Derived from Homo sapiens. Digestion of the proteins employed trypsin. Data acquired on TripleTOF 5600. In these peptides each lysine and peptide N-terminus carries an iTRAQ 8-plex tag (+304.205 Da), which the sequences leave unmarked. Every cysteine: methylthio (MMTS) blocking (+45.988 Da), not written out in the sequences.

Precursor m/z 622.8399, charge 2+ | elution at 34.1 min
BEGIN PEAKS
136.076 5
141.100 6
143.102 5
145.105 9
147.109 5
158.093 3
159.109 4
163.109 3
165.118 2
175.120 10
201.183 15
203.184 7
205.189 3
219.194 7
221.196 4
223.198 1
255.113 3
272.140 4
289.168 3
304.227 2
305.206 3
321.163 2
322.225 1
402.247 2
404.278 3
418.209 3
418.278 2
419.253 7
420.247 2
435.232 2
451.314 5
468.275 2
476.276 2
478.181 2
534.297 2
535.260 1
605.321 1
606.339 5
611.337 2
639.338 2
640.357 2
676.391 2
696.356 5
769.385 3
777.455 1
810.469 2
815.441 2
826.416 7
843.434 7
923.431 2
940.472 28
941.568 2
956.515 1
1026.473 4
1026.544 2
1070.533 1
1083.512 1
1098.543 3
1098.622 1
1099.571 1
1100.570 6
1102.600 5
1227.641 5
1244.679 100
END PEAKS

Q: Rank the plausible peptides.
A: NGYGFINR, 99%

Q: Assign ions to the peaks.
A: 175.120 (y1 +R), 402.247 (y3 +IN), 606.339 (y5 +GF), 769.385 (y6 +Y), 826.416 (y7 +G), 419.253 (b1 +N), 476.276 (b2 +G), 639.338 (b3 +Y), 696.356 (b4 +G), 843.434 (b5 +F), 956.515 (b6 +I), 158.093 (y1-17), 272.140 (y2-17), 611.337 (a3), 136.076 (imm Y)

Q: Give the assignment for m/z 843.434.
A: The signal at m/z 843.434 corresponds to b5, namely the first 5 residues (NGYGF), charge 1+.

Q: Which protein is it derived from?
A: Y-box-binding protein 1 (YBX1, P67809), residues 70 to 77 (shared; other genes: 2).

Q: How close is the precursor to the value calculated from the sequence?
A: The theoretical m/z is 622.8381, which gives an error of +2.9 ppm.

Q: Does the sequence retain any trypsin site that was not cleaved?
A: Missed sites: 0.